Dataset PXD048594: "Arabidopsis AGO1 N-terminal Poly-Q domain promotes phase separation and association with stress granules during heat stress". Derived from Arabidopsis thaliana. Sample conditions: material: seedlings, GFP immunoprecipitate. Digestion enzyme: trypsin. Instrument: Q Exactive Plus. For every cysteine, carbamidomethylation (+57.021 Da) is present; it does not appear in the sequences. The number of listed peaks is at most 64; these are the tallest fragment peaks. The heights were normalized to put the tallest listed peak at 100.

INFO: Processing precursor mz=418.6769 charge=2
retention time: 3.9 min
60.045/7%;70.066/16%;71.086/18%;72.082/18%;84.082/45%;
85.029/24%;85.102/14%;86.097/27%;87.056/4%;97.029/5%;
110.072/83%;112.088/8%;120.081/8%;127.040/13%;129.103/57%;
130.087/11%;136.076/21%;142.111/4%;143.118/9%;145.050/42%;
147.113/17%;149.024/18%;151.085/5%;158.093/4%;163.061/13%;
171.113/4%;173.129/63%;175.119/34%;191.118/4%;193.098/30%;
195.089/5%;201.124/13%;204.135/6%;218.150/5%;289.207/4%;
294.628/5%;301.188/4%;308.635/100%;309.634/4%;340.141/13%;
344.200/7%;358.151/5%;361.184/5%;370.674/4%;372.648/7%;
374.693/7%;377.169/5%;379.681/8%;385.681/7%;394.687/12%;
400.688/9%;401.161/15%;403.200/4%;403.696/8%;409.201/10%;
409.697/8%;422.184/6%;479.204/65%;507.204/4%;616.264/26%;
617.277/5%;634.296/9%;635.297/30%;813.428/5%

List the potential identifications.
  GYHGCSR (firm, 98%)

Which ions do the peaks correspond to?
308.635: y5++
110.072: H immonium
479.204: y4+
175.119: y1+
193.098: a2+
616.264: y5+
136.076: Y immonium
340.141: b3-H2O+
112.088: R-NH3 immonium
60.045: S immonium
422.184: y3+
358.151: b3+
158.093: y1-NH3+